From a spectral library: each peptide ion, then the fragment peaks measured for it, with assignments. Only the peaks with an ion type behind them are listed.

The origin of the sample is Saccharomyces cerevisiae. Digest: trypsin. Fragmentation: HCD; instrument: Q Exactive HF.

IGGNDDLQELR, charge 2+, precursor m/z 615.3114
143.117 5.3 a2
171.113 13.9 b2
175.119 17.2 y1
200.139 6.6 a3
228.134 6.5 b3
229.092 4.4 GGN internal
242.150 13.2 LQ internal
288.203 21.8 y2
344.119 4.7 GGND internal
357.176 8.1 DLQ internal
417.245 18.0 y3
528.281 6.1 y4-NH3
545.305 27.7 y4
555.204 4.8 b6-NH3
658.390 36.1 y5
773.415 32.7 y6
888.443 23.7 y7
1002.478 7.6 y8
1059.507 29.1 y9
1099.505 14.9 y10-NH3
1116.529 100.0 y10
Chance of being right: 99%

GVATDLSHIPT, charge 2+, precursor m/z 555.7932
110.072 15.1 imm(H)
129.103 100.0 a2
157.097 50.2 b2
199.108 6.2 y2-H2O
217.118 54.7 y2
228.134 16.2 b3
325.189 5.7 y6-H2O^2+
338.183 22.3 LSH internal
451.268 8.7 LSHI internal
453.209 15.5 DLSH internal
763.373 9.0 b8-H2O
781.387 9.1 b8
782.403 8.0 y7
876.460 5.7 b9-H2O
894.472 9.5 b9
Chance of being right: 99%

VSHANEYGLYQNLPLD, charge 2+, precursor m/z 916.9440
101.071 12.0 imm(Q)
102.055 5.6 imm(E)
110.072 18.9 imm(H)
136.076 40.8 imm(Y)
169.097 12.0 b2-H2O
229.118 11.2 y2-H2O
247.129 14.5 y2
326.170 6.5 y3-H2O
344.182 100.0 y3
406.171 6.8 YQN internal
638.290 10.5 b6
801.353 10.0 b7
858.377 8.8 b8
943.461 6.5 a9
971.460 21.4 b9
1134.519 11.6 b10
1262.575 6.0 b11
1376.622 10.1 b12
1489.708 9.9 b13
Chance of being right: 99%

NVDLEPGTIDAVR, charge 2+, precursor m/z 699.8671
175.119 5.3 y1
186.124 31.1 a2
197.092 1.6 b2-NH3
199.108 1.3 EP-CO internal
201.123 4.8 DL-CO internal
214.119 21.9 b2
227.102 1.3 EP internal
229.118 5.5 DL internal
243.134 1.6 LE internal
272.161 1.2 GTI internal
300.156 1.6 IDA internal
312.118 2.9 b3-NH3
329.146 25.1 b3
345.225 8.8 y3
358.161 3.1 DLE internal
414.236 1.7 a4
414.732 4.0 y8^2+
442.230 5.2 b4
460.251 2.3 y4
484.240 1.2 PGTID internal
543.278 1.7 a5
571.271 2.2 b5
573.335 1.9 y5
674.386 2.3 y6
731.406 4.3 y7
810.446 1.7 y8-H2O
811.434 2.4 y8-NH3
828.458 100.0 y8
957.501 17.8 y9
1070.588 11.5 y10
1167.594 1.4 y11-H2O
1168.578 1.4 y11-NH3
1185.612 26.1 y11
Chance of being right: 99%

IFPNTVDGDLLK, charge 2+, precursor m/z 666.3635
120.081 100.0 imm(F)
129.102 62.9 y1-H2O
130.086 21.1 y1-NH3
147.113 49.3 y1
233.165 63.5 a2
260.197 11.6 y2
261.160 13.5 b2
286.138 10.7 GDL internal
313.150 18.3 PNT internal
527.777 19.5 y10-NH3^2+
536.287 46.0 y10^2+
545.330 23.5 y5
660.358 27.2 y6
759.428 16.7 y7
860.474 30.0 y8
974.514 27.1 y9
1071.567 37.1 y10
Chance of being right: 99%